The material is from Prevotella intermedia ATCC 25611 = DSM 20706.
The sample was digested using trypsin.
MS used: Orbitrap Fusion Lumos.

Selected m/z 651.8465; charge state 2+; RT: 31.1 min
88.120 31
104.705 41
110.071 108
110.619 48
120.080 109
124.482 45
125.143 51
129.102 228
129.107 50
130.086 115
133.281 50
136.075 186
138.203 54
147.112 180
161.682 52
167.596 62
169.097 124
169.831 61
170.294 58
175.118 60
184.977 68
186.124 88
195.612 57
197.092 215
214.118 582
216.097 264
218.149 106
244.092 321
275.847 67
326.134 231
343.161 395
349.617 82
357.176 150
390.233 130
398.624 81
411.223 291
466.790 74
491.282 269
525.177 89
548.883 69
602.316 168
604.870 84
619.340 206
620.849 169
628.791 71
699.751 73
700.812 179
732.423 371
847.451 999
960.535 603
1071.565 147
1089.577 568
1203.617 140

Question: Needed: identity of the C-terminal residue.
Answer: Lysine, K.

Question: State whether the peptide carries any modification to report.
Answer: None.

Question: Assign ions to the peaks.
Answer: 147.11 is y1, 218.15 is y2, 390.23 is y4, 491.28 is y5, 619.34 is y6, 732.42 is y7, 847.45 is y8, 960.54 is y9, 1089.58 is y10, 1203.62 is y11, 602.32 is y11++, 214.12 is b2, 343.16 is b3, 129.10 is y1-H2O, 130.09 is y1-NH3, 1071.57 is y10-H2O, 197.09 is b2-NH3, 326.13 is b3-NH3, 186.12 is a2, 216.10 is internal-NE-CO, 244.09 is internal-NE, 357.18 is internal-NEL

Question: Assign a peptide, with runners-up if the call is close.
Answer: VNELDIQTTAAK
Conf.: very strong

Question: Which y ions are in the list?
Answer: y1, y2, y4, y5, y6, y7, y8, y9, y10 and y11.